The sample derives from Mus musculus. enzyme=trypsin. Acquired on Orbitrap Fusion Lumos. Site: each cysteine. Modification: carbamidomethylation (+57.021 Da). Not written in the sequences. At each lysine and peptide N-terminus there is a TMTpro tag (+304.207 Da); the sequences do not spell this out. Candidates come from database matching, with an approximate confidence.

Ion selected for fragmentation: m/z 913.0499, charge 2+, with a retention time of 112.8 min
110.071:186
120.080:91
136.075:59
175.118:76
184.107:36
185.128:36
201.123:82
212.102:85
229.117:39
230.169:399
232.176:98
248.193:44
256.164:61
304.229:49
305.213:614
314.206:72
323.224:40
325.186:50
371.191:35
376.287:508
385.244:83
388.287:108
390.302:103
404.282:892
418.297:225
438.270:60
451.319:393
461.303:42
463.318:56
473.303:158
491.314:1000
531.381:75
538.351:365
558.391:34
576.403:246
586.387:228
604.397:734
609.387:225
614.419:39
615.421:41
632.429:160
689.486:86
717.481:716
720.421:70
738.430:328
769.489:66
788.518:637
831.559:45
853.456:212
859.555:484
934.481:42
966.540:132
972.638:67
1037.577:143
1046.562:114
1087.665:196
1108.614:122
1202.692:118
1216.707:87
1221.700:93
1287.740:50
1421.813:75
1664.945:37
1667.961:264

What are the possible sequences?
VSILAAIDEASK
Match confidence: 99%

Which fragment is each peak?
451.319 (y1); 538.351 (y2); 609.387 (y3); 738.430 (y4); 853.456 (y5); 966.540 (y6); 1037.577 (y7); 1108.614 (y8); 1221.700 (y9); 1421.813 (y11); 404.282 (b1); 491.314 (b2); 604.397 (b3); 717.481 (b4); 788.518 (b5); 859.555 (b6); 972.638 (b7); 1087.665 (b8); 1216.707 (b9); 1287.740 (b10); 720.421 (y4-H2O); 473.303 (b2-H2O); 586.387 (b3-H2O); 376.287 (a1); 463.318 (a2); 576.403 (a3); 689.486 (a4); 831.559 (a6); 185.128 (int(LA)); 201.123 (int(SI)); 229.117 (int(ID)); 256.164 (int(LAA)); 314.206 (int(SIL)); 371.191 (int(AAID)); 385.244 (int(SILA)); 305.213 (cleaved tag)